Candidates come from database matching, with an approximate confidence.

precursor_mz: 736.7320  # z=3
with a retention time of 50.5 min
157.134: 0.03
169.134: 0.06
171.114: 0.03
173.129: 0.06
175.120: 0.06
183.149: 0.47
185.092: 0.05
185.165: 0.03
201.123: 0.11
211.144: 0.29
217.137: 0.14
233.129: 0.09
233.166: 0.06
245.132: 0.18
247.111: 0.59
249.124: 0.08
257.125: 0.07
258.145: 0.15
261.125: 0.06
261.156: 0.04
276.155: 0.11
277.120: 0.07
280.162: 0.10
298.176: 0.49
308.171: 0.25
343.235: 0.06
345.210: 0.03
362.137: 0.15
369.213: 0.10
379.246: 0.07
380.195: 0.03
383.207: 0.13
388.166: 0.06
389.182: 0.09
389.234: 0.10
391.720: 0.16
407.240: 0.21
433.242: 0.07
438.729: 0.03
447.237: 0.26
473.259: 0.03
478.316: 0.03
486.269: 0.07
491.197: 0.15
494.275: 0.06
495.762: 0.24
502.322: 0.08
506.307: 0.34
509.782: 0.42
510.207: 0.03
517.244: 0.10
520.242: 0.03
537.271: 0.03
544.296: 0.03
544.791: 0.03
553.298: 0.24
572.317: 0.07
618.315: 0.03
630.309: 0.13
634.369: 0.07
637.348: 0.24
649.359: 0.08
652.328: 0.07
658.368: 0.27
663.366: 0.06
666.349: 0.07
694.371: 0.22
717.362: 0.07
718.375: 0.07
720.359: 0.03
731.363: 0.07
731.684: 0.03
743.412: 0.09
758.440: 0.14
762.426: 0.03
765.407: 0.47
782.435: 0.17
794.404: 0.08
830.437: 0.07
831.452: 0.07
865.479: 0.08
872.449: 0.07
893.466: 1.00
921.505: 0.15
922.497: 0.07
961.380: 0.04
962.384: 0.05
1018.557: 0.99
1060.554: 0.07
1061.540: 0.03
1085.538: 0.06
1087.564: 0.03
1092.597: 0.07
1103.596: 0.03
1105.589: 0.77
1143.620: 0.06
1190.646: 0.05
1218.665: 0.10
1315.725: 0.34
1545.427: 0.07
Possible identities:
1) LGHVVMGAQPLSPYQQLIEK (confidence 99%)
Modifications: none
Molecular formula: C100H162N26O28S
Explained intensity: 68%
Protein: Eukaryotic translation initiation factor 3 subunit E (PSYICH_LOCUS14925, A0A9P0D885)
Position in protein: 389-408
Taxon: Psylliodes chrysocephalus
Measured neutral mass: 2207.174 Da
Residues whose order the peaks leave open: L1-G2, E19-K20
Fragment matches: 171.114 b_2, 173.129 internal LS-CO, 183.149 internal PL-CO, 185.092 internal SP, 201.123 internal LS, 211.144 internal PL, 233.129 internal PY-CO, 257.125 internal QQ, 258.145 y_2-H2O, 261.125 internal PY, 276.155 y_2, 298.176 internal PLS, 308.171 b_3, 379.246 a_4, 383.207 b_8++, 388.166 internal MGAQ, 389.182 internal PYQ, 407.240 b_4, 447.237 b_9++, 478.316 a_5, 495.762 b_10++, 502.322 y_4, 506.307 b_5, 509.782 y_8++, 517.244 internal PYQQ, 544.296 y_9-H2O++, 553.298 y_9++, 637.348 b_6, 649.359 y_11-H2O++, 658.368 y_11++, 694.371 b_7, 717.362 b_14-NH3++, 743.412 internal PYQQLI, 758.440 y_6, 765.407 b_8, 893.466 b_9, 921.505 y_7, 1018.557 y_8, 1103.596 b_11, 1105.589 y_9, 1218.665 y_10, 1315.725 y_11

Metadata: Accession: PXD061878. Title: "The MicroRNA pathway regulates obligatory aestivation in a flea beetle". Species: Psylliodes chrysocephalus. Recorded for this sample: material: whole body, adult females (pool of 4). enzyme=trypsin. Tandem mass spectra were obtained on Q Exactive by means of HCD fragmentation.